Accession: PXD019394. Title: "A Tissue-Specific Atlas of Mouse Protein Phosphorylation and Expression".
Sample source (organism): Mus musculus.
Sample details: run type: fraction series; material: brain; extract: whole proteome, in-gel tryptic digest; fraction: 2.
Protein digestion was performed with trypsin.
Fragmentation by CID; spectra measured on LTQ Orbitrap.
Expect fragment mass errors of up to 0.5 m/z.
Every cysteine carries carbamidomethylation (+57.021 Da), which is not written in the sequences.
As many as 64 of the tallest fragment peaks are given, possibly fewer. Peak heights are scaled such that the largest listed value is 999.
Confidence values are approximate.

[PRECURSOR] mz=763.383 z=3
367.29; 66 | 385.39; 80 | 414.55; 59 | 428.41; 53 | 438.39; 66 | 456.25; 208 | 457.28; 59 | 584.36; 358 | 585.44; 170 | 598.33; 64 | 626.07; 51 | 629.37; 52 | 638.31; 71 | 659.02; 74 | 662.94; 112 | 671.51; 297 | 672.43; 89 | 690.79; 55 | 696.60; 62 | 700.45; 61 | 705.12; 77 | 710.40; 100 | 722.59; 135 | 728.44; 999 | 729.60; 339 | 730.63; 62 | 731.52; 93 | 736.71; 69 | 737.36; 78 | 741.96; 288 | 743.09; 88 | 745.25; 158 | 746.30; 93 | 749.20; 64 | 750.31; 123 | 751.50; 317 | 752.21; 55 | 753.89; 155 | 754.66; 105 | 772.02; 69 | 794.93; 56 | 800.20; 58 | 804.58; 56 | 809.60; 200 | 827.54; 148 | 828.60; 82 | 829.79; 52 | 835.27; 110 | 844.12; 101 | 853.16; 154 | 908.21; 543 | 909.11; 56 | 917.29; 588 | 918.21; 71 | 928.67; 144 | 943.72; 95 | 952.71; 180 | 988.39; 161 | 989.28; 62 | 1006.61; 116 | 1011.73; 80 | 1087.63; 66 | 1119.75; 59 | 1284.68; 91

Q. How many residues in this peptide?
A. The peptide is 23 residues long.

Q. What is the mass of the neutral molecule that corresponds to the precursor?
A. It is 2287.127 Da, since (m/z − 1.00728) × 3 gives that value.

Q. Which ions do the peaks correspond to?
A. 367.29 = b4-H2O, 385.39 = b4, 456.25 = b5, 457.28 = b5 iso1, 584.36 = y5, 585.44 = y5 iso1, 598.33 = b13-H2O^2, 659.02 = y13^2, 671.51 = y6, 672.43 = y6 iso1, 700.45 = b7, 710.40 = y7-H2O, 722.59 = b15-H2O^2 or y15-NH3^2, 728.44 = y7, 729.60 = y7 iso1, 772.02 = b16-H2O^2, 794.93 = y16^2, 809.60 = b17^2 or y8-H2O, 827.54 = y8, 828.60 = y8 iso1, 844.12 = b18-H2O^2, 853.16 = b18^2, 908.21 = y18-H2O^2, 917.29 = y18^2, 943.72 = y19-H2O^2, 952.71 = y19^2, 988.39 = y20^2

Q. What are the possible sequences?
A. EALAAPM[Oxidation]QSGPGSFTVGSPAQLR
Certainty: confident, 99%